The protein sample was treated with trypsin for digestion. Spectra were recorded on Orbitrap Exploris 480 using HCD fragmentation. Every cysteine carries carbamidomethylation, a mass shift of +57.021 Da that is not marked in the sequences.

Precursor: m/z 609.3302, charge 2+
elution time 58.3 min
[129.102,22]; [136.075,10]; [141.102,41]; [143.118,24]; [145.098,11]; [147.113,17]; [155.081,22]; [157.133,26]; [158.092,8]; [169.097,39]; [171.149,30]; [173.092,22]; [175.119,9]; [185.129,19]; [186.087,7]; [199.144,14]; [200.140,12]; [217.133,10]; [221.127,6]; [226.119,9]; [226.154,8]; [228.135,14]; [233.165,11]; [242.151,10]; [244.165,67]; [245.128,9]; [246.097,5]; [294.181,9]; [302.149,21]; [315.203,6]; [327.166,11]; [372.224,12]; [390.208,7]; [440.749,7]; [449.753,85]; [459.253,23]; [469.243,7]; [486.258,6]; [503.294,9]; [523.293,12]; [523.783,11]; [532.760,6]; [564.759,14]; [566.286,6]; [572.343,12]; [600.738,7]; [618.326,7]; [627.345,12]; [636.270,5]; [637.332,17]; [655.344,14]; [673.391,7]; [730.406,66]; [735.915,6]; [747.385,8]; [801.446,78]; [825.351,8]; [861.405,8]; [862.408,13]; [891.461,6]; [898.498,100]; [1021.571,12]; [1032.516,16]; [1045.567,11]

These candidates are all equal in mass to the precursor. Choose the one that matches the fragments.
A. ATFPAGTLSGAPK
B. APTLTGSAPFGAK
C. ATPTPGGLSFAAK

Answer: A (ATFPAGTLSGAPK). Matches (b and y ions) = 13 for A, 2 for B and 4 for C.

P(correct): 99%
Fragment assignments: {"129.102": "y1-18", "141.102": "internal-PA-28", "145.098": "a2", "147.113": "y1", "155.081": "b2-18", "169.097": "internal-PA", "173.092": "b2", "217.133": "internal-FP-28", "226.119": "internal-PAG", "226.154": "y2-18", "244.165": "y2", "245.128": "internal-FP", "302.149": "b3-18", "315.203": "y3", "327.166": "internal-PAGT", "372.224": "y4", "440.749": "y10-18(2+)", "449.753": "y10(2+)", "459.253": "y5", "572.343": "y6", "673.391": "y7", "730.406": "y8", "801.446": "y9", "898.498": "y10", "1045.567": "y11"}
Probably co-isolated: ALGLDQDLSQR [z=2] - y1 175.119, b2 185.129, b3 242.151, y3 390.208, y4 503.294, y7 861.405